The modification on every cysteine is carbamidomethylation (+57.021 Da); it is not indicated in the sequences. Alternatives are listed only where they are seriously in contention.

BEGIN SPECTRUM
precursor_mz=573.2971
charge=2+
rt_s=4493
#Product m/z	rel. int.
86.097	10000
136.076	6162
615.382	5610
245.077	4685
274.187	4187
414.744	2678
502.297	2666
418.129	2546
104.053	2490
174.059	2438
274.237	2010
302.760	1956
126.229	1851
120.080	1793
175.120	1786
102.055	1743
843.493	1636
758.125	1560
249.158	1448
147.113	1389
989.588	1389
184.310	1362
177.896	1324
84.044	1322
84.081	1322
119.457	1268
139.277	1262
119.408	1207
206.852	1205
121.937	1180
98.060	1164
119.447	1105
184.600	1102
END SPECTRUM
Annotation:
* 175.120 = y1+ +R
* 274.187 = y2+ +V
* 502.297 = y4+ +VE
* 615.382 = y5+ +L
* 843.493 = y7+ +DL
* 174.059 = b1+ +(+42.01)-M
* 418.129 = b3+ +ED
* 245.077 = internal ED
* 84.044 = E-H2O immonium
* 86.097 = L/I immonium
* 102.055 = E immonium
* 104.053 = M immonium
Top hit: (+42.01)-MEDLLVEVR
How sure: confident
Modifications: acetylation on the N-terminus
Precursor mass error: -0.1 ppm
Share of listed intensity explained: 53%
Species: Drosophila melanogaster
Order not fixed by the main ion series: V6-E7

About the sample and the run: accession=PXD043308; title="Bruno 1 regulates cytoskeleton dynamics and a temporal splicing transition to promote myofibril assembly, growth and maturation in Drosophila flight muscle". Sampled organism(s): Drosophila melanogaster. Recorded for this sample: material: flight muscle. The sample was digested using trypsin. Acquisition details: instrument Q Exactive HF, fragmentation HCD.